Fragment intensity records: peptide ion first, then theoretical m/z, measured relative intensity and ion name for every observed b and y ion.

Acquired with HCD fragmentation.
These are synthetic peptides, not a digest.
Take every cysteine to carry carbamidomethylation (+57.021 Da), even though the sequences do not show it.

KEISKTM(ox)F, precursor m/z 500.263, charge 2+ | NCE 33
166.086 = 21 = y1
258.145 = 17 = b2
313.122 = 19 = y2
371.229 = 19 = b3
414.169 = 24 = y3
458.261 = 21 = b4
542.264 = 19 = y4
586.356 = 19 = b5
629.296 = 62 = y5
742.380 = 100 = y6
871.423 = 76 = y7

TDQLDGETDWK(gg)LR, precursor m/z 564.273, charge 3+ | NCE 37
175.119 = 37 = y1
217.082 = 36 = b2
288.203 = 57 = y2
345.140 = 25 = b3
358.714 = 9 = y4 2+
458.225 = 3 = b4
530.341 = 70 = y3
573.251 = 3 = b5
716.420 = 100 = y4
831.447 = 57 = y5
932.495 = 54 = y6
1061.537 = 7 = y7
1118.559 = 25 = y8
1233.586 = 25 = y9
1346.670 = 4 = y10

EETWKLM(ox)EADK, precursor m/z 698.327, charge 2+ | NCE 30
147.113 = 64 = y1
259.092 = 61 = b2
262.140 = 54 = y2
333.177 = 45 = y3
360.140 = 47 = b3
425.721 = 10 = y7 2+
462.219 = 28 = y4
518.760 = 30 = y8 2+
546.219 = 7 = b4
569.284 = 99 = y9 2+
609.255 = 33 = y5
633.805 = 27 = y10 2+
722.339 = 97 = y6
787.398 = 18 = b6
850.434 = 100 = y7
934.434 = 12 = b7
1036.513 = 60 = y8
1063.476 = 8 = b8
1134.514 = 7 = b9
1137.561 = 41 = y9
1249.541 = 15 = b10

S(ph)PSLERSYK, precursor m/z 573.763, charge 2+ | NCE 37
147.113 = 28 = y1
265.058 = 10 = b2
310.176 = 15 = y2
352.090 = 3 = b3
397.208 = 8 = y3
398.222 = 7 = y6 2+
441.738 = 13 = y7 2+
490.264 = 50 = y8 2+
553.309 = 24 = y4
682.352 = 51 = y5
795.436 = 100 = y6
837.350 = 2 = b7
882.468 = 65 = y7
979.521 = 11 = y8

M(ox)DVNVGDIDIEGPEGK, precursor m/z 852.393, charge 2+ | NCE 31
204.134 = 8 = y2
263.070 = 50 = b2
362.138 = 72 = b3
430.230 = 18 = y4
476.181 = 36 = b4
487.251 = 61 = y5
575.249 = 36 = b5
616.294 = 30 = y6
632.271 = 2 = b6
729.378 = 21 = y7
747.298 = 3 = b7
844.405 = 25 = y8
860.382 = 2 = b8
957.489 = 19 = y9
975.409 = 2 = b9
1072.516 = 13 = y10
1129.537 = 100 = y11
1228.606 = 24 = y12
1342.649 = 34 = y13
1441.717 = 4 = y14

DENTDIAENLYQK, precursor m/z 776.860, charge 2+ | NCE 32
147.113 = 16 = y1
245.077 = 53 = b2
275.171 = 21 = y2
359.120 = 22 = b3
438.235 = 43 = y3
460.167 = 17 = b4
551.319 = 14 = y4
575.194 = 19 = b5
665.362 = 27 = y5
688.278 = 5 = b6
719.346 = 2 = y12 2+
759.316 = 3 = b7
794.404 = 34 = y6
865.441 = 100 = y7
888.358 = 1 = b8
978.525 = 38 = y8
1093.552 = 38 = y9
1115.485 = 2 = b10
1194.600 = 18 = y10
1308.643 = 9 = y11

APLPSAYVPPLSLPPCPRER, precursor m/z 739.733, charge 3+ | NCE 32
169.097 = 33 = b2
175.119 = 5 = y1
282.181 = 10 = b3
359.177 = 2 = y5 2+
379.234 = 2 = b4
456.229 = 6 = y7 2+
537.303 = 1 = b6
661.356 = 6 = y11 2+
709.882 = 100 = y12 2+
759.417 = 18 = y13 2+
799.435 = 2 = b8
814.399 = 1 = y6
840.948 = 18 = y14 2+
876.467 = 15 = y15 2+
911.452 = 10 = y7
919.983 = 23 = y16 2+
968.509 = 96 = y17 2+
1024.536 = 1 = y8
1025.051 = 15 = y18 2+
1073.578 = 1 = y19 2+
1111.568 = 1 = y9
1418.757 = 6 = y12